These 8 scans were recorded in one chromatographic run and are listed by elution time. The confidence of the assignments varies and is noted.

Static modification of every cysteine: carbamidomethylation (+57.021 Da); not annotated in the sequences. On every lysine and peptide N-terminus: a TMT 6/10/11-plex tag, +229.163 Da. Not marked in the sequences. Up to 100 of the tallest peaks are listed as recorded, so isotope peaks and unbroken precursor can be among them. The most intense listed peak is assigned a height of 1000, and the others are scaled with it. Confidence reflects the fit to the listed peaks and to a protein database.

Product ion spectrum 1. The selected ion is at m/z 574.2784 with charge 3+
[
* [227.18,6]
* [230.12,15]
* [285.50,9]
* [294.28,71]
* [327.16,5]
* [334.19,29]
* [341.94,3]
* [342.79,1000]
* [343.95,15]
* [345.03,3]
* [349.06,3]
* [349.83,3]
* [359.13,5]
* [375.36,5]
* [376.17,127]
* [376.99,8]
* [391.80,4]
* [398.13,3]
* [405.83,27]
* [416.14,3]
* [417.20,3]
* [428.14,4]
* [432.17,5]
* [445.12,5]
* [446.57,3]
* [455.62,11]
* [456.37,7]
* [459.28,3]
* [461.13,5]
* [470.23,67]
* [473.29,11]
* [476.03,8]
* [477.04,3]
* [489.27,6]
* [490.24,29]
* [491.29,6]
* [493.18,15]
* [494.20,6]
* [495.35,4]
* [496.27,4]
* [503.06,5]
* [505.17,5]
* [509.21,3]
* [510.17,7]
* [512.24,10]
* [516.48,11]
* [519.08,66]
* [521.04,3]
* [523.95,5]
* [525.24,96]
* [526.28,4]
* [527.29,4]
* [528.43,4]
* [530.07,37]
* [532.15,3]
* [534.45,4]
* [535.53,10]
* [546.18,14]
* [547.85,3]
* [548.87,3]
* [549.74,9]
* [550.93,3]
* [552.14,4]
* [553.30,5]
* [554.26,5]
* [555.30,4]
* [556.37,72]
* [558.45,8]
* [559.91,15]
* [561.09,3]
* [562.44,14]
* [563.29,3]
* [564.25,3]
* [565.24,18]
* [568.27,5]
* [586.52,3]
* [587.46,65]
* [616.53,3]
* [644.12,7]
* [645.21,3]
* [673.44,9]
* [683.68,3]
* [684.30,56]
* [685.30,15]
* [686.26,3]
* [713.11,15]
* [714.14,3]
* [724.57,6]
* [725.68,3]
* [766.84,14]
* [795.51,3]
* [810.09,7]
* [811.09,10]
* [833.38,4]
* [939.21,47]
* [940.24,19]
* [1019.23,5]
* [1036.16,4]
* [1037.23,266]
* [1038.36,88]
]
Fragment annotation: 376.17: y1; 490.24: y2; 587.46: y3; 294.28: y3++; 684.30: y4; 342.79: y4++; 1037.23: b7; 405.83: b6-H3PO4++; 939.21: b7-H3PO4; 470.23: b7-H3PO4++; 376.99: y1 isotope; 491.29: y2 isotope; 685.30: y4 isotope; 940.24: b7-H3PO4 isotope; 1038.36: b7 isotope
Candidate: DS[Phospho]PDSPEPPNK, about even / DSPDS[Phospho]PEPPNK, about even
Species: Mus musculus

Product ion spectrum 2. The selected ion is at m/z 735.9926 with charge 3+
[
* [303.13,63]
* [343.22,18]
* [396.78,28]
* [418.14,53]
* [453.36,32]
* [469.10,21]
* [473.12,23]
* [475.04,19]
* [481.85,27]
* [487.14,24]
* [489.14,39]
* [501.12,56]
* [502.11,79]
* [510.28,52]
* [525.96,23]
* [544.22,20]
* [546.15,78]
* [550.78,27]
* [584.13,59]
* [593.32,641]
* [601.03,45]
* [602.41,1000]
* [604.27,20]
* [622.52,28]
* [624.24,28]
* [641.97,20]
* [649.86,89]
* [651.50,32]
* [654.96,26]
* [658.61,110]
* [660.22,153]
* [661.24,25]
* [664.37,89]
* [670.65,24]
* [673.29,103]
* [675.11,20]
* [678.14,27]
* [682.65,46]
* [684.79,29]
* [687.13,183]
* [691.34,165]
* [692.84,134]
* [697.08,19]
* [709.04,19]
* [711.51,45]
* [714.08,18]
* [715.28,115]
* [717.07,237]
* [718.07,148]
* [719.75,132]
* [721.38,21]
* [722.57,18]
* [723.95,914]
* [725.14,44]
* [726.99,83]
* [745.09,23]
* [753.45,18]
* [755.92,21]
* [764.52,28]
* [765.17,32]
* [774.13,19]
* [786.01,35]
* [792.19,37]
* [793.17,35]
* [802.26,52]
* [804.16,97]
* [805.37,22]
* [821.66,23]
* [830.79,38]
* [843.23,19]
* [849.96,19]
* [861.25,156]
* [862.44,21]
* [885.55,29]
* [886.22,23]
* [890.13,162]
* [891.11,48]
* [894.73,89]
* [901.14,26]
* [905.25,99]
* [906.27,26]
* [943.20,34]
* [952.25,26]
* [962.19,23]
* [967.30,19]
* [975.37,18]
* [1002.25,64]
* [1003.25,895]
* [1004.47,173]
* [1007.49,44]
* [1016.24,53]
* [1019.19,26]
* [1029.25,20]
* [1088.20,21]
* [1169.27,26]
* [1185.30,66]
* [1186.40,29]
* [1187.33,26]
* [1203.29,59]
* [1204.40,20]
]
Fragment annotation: 418.14: y4; 489.14: y5; 546.15: y6; 660.22: y8; 717.07: y9; 804.16: y10; 861.25: y11; 962.19: y12; 1019.19: y13; 1203.29: y15; 602.41: y15++; 658.61: y16++; 890.13: b6; 1003.25: b7; 673.29: b11++; 894.73: b18++; 952.25: b19++; 593.32: y15-H2O++; 649.86: y16-H2O++; 792.19: b6-H3PO4; 905.25: b7-H3PO4; 624.24: b11-H3PO4++; 664.37: b11-H2O++; 692.84: b12-H2O++; 661.24: y8 isotope; 862.44: y11 isotope; 891.11: b6 isotope; 906.27: b7-H3PO4 isotope; 1204.40: y15 isotope
Candidate: AYS[Phospho]GSDLPSGTGSGGGGADGAR, about even / AYSGS[Phospho]DLPSGTGSGGGGADGAR, about even
Species: Mus musculus

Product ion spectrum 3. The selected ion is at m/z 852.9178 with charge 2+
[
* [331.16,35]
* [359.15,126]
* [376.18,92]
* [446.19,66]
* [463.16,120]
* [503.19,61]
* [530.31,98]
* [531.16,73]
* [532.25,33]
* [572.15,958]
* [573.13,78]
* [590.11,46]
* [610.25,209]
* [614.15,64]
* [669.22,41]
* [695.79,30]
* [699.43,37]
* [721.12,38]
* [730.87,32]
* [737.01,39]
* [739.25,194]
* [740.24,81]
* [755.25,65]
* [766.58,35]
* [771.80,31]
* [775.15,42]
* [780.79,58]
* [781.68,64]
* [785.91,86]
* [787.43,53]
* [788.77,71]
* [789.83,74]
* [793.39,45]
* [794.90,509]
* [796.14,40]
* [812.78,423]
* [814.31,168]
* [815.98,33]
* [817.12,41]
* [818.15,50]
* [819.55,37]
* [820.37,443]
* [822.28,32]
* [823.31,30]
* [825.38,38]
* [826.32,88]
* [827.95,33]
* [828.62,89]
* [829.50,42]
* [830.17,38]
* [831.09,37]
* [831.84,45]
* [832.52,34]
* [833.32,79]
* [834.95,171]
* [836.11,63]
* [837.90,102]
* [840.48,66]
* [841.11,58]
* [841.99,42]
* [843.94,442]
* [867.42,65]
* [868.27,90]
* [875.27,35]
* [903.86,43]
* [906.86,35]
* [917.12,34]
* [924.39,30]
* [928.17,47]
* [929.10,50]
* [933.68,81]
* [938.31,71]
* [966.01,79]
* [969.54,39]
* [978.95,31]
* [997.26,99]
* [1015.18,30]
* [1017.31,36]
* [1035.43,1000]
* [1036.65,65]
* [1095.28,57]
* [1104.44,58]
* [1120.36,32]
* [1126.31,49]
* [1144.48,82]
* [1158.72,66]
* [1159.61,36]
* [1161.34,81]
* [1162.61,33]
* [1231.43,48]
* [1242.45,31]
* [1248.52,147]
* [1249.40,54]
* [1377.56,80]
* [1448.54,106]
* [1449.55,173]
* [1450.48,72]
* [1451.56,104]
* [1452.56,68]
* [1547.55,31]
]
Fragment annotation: 376.18: y1; 463.16: y2; 610.25: y3; 739.25: y4; 867.42: y5; 1035.43: y7; 503.19: b3; 1095.28: b8; 1104.44: y8-H3PO4; 1161.34: y9-H3PO4; 1248.52: y10-H3PO4; 572.15: b4-H3PO4; 669.22: b5-H3PO4; 820.37: b6-H2O; 868.27: b7-H3PO4; 997.26: b8-H3PO4; 1144.48: b9-H3PO4; 1231.43: b10-H3PO4; 331.16: a1; 359.15: b1 or y1-NH3; 843.94: precursor-H2O++; 573.13: b4-H3PO4 isotope; 1249.40: y10-H3PO4 isotope
Candidate: ESGS[Phospho]PAQEFSK, almost certain
Elemental formula: C65[13C]8H116N15[15N]2O27P
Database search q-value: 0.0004
Species: Mus musculus

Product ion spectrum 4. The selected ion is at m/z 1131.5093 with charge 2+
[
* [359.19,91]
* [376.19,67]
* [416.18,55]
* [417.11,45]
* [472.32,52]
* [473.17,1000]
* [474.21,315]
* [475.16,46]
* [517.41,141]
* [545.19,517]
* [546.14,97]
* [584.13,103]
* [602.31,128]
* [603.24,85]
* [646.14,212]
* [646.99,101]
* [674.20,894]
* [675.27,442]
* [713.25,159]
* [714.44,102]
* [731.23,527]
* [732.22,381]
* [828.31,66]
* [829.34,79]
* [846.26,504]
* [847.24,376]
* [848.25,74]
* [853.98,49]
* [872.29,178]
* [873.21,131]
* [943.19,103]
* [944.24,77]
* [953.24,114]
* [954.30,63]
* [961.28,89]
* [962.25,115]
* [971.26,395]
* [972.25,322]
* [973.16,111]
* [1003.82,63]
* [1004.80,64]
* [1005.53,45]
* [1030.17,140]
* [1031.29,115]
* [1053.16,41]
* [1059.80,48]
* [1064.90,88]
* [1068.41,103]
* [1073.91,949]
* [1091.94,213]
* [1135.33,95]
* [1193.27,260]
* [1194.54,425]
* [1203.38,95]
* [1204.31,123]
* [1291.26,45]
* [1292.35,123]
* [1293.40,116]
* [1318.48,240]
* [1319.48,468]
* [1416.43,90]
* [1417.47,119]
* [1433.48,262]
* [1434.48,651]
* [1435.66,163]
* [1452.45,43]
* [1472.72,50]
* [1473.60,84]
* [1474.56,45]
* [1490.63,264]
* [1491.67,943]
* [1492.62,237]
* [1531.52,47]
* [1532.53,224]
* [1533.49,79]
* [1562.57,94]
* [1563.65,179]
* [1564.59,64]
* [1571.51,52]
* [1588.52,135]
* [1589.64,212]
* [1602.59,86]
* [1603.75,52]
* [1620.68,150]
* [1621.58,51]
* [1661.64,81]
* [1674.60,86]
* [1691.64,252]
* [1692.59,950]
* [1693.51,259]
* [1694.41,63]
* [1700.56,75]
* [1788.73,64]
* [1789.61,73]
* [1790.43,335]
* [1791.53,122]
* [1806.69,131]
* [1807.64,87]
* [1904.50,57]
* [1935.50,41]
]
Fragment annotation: 376.19: y1; 473.17: y2; 602.31: y3; 731.23: y4; 846.26: y5; 961.28: y6; 1291.26: y8; 1491.67: y10; 1588.52: y11; 416.18: b2; 545.19: b3; 674.20: b4; 872.29: b6; 971.26: b7; 1416.43: b10; 1531.52: b11; 584.13: y3-H2O; 713.25: y4-H2O; 828.31: y5-H2O; 829.34: y5-NH3; 1193.27: y8-H3PO4; 1292.35: y9-H3PO4; 1490.63: y11-H3PO4; 1571.51: y11-NH3; 1700.56: y12-NH3; 953.24: b7-H2O; 1203.38: b9-H3PO4; 1318.48: b10-H3PO4; 1433.48: b11-H3PO4; 1562.57: b12-H3PO4; 1691.64: b13-H3PO4; 1788.73: b14-H3PO4; 359.19: b1 or y1-NH3; 646.14: a4 or y8++; 474.21: y2 isotope; 546.14: b3 isotope; 675.27: b4 isotope; 954.30: b7-H2O isotope; 1293.40: y9-H3PO4 isotope; 1492.62: y10 isotope
Candidate: EGEEPTVYS[Phospho]DDEEPK, almost certain
Elemental formula: C88[13C]8H147N18[15N]2O40P
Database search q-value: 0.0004
Species: Mus musculus

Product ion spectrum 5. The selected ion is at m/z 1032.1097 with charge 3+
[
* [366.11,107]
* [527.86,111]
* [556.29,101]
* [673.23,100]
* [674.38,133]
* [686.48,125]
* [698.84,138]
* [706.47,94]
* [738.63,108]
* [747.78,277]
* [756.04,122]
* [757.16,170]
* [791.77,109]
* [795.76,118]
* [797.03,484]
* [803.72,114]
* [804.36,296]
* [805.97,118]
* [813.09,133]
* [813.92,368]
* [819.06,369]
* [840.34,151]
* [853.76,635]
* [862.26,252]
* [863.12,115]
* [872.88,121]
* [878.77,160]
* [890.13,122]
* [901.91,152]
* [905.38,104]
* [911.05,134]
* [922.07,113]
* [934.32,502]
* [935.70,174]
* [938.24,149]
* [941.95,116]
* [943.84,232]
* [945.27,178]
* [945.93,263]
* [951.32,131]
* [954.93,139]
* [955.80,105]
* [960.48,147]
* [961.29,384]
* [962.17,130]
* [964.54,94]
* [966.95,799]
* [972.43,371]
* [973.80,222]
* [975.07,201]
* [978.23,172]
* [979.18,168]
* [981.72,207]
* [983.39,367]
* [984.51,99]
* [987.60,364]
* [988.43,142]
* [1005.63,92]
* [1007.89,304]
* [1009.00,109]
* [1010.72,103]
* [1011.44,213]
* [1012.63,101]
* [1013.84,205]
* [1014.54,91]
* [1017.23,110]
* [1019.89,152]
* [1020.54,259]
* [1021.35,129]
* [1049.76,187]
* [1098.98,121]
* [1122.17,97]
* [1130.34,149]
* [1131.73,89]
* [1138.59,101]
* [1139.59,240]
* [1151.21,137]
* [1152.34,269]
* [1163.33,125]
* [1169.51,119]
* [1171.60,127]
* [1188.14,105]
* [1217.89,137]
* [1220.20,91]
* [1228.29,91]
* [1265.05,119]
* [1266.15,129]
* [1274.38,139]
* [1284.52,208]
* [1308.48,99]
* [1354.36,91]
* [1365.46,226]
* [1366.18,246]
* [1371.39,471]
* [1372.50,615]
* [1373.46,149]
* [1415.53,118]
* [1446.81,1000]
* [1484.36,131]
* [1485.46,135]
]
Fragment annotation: 1130.34: y10; 1274.38: y12; 1371.39: y13; 686.48: y13++; 805.97: b12++; 983.39: b16++; 819.06: b21+++; 1169.51: y11-H2O; 1007.89: y20-H3PO4++; 1138.59: b8-H2O; 706.47: b11-H3PO4++; 934.32: b16-H3PO4++; 905.38: y17++ or b15-H3PO4++; 911.05: b14++ or b23+++; 964.54: b6-H2O or y19-H3PO4++
Candidate: SRTLS[Phospho]QSSES[Phospho]GTLPSGPPGHTM[Oxidation]EVSC, less likely / SRT[Phospho]LSQSSES[Phospho]GTLPSGPPGHTM[Oxidation]EVSC, less likely / SRTLS[Phospho]QS[Phospho]SESGTLPSGPPGHTM[Oxidation]EVSC, less likely / SRT[Phospho]LSQS[Phospho]SESGTLPSGPPGHTM[Oxidation]EVSC, less likely

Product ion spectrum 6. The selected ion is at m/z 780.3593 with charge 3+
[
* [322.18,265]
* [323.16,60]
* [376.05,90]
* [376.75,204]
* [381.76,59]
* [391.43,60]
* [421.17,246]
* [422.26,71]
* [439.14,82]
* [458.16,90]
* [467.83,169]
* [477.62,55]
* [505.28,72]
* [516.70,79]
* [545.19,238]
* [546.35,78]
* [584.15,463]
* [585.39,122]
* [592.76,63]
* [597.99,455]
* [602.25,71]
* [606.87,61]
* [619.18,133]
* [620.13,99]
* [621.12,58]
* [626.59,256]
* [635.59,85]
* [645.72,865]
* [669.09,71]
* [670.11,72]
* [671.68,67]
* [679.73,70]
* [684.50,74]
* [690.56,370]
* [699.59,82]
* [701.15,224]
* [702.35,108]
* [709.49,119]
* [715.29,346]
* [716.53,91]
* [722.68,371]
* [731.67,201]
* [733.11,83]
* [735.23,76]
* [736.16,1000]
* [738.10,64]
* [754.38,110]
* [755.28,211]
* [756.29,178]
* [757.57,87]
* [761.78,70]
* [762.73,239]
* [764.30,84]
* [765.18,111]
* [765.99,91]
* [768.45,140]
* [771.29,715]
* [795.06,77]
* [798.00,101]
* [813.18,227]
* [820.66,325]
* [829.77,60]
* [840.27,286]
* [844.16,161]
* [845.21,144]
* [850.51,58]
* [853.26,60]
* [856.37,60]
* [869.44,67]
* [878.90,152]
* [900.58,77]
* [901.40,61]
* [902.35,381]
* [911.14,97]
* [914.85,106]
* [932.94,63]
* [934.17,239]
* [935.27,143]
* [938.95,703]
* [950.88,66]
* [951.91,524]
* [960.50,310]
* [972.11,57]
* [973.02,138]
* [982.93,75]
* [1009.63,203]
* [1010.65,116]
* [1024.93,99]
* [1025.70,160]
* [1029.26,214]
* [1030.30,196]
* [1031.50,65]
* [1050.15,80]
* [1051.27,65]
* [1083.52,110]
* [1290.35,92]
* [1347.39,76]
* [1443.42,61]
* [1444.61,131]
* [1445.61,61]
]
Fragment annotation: 322.18: y2; 421.17: y3; 584.15: y4; 715.29: y5; 844.16: y6; 1029.26: y8; 645.72: y10++; 1443.42: y12; 722.68: y12++; 771.29: y13++; 458.16: b2; 545.19: b3; 684.50: b11++; 813.18: b13++; 1009.63: b16++; 701.15: b5-H3PO4; 606.87: b10-H3PO4++; 699.59: b12-H3PO4++; 869.44: b14-H2O++; 911.14: b15-H3PO4++; 950.88: b15-H2O++; 422.26: y3 isotope; 546.35: b3 isotope; 702.35: b5-H3PO4 isotope
Candidate: DLSSS[Phospho]PPGPYGQEMYVFR, more likely than not / DLSS[Phospho]SPPGPYGQEMYVFR, less likely / DLS[Phospho]SSPPGPYGQEMYVFR, less likely
Species: Mus musculus

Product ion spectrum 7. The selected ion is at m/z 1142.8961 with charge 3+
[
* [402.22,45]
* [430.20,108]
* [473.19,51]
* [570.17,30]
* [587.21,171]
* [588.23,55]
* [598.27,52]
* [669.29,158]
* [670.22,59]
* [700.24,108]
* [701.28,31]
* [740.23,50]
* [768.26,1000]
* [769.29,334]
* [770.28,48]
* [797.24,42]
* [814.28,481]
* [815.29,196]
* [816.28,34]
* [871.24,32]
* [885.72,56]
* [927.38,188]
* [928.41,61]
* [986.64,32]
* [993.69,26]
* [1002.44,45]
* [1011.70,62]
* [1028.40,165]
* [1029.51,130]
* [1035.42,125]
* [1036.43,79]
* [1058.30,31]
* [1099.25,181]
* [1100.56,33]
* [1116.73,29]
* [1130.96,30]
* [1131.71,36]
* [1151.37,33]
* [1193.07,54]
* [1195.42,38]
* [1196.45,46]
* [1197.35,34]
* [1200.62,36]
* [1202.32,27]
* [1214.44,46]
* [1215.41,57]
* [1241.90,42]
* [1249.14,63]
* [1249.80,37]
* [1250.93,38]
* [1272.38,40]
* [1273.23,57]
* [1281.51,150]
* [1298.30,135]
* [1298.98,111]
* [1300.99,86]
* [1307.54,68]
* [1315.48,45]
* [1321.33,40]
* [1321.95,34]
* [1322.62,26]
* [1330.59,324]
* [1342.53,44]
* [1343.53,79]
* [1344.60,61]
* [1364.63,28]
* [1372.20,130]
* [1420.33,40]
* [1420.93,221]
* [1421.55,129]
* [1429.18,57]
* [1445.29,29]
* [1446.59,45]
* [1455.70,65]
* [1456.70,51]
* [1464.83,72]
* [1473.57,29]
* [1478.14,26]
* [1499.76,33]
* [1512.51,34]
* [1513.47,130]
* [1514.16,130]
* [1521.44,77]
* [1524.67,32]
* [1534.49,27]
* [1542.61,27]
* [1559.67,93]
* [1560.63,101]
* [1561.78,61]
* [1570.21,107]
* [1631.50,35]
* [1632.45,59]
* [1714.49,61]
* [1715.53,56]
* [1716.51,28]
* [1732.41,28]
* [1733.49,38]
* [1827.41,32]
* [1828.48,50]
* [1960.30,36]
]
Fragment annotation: 473.19: y4; 587.21: y5; 700.24: y6; 814.28: y7; 927.38: y8; 1028.40: y9; 1214.44: y11; 1343.53: y12; 1559.67: y14; 1281.51: y23++; 430.20: b2; 598.27: b4; 669.29: b5; 768.26: b6; 1035.42: b9; 1195.42: b10; 1342.53: b11; 1455.70: b12; 1420.93: b25++; 1513.47: b27++; 1570.21: b28++; 797.24: y7-NH3; 1542.61: y14-NH3; 1499.76: y29-H3PO4++; 1524.67: b13-H3PO4; 1560.63: b28-H2O++; 1330.59: y24++ or y25-H3PO4++; 588.23: y5 isotope; 670.22: b5 isotope; 701.28: y6 isotope; 769.29: b6 isotope; 815.29: y7 isotope; 928.41: y8 isotope; 1029.51: y9 isotope; 1036.43: b9 isotope; 1344.60: y12 isotope; 1456.70: b12 isotope
Candidate: TVPAAVPGICFLS[Phospho]GGMSEEDATLNLNAINR, more likely than not / TVPAAVPGICFLSGGMS[Phospho]EEDATLNLNAINR, less likely
Species: Mus musculus

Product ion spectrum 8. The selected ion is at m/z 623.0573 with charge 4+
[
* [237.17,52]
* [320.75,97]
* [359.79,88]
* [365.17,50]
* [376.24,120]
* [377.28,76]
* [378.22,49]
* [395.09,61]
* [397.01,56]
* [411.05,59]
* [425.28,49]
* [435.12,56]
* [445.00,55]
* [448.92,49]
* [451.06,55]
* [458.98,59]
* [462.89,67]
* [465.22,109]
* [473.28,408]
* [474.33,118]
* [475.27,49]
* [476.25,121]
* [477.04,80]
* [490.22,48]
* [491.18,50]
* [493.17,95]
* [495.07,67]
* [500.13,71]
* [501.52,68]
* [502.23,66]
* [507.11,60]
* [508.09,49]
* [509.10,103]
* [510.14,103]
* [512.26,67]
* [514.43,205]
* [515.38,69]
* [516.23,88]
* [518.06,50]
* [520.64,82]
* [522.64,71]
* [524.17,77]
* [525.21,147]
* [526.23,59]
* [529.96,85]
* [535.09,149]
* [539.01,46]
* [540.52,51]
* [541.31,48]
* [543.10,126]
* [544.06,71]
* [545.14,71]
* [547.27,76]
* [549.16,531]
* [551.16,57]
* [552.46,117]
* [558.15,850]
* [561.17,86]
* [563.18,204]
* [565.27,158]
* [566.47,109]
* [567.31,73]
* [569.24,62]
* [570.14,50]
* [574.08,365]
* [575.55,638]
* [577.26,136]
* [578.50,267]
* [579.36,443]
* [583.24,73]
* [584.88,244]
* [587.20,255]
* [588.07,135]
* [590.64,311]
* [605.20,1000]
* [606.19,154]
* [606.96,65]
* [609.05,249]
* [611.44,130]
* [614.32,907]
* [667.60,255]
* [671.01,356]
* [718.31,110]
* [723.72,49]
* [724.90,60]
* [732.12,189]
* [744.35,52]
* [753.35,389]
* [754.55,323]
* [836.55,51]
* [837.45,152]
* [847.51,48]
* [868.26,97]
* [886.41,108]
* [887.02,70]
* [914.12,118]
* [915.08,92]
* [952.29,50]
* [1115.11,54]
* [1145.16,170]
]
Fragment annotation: 376.24: y1; 473.28: y2; 587.20: y3; 718.31: y4; 359.79: y4++; 575.55: y8++; 667.60: y10++; 732.12: y11++; 569.24: b3; 614.32: b9++; 671.01: b10++; 744.35: b11++; 565.27: b9-H3PO4++; 605.20: b9-H2O++; 886.41: b14++ or a6; 474.33: y2 isotope
Candidate: GDS[Phospho]ETDLEALFNAVMNPK, more likely than not / GDSET[Phospho]DLEALFNAVMNPK, less likely
Species: Mus musculus

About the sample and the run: Sample source (organism): Mus musculus. Sample conditions: strain: Collaborative Cross strains (mixed in multiplex); material: liver; treatment: fasted 6 hours; extract: Fe-NTA phosphopeptide enrichment; multiplexed samples: male and female mice of 58 Collaborative Cross strains plus pooled reference. Digested with trypsin. Peptides were fragmented with CID. Expect fragment mass errors of up to 0.5 m/z.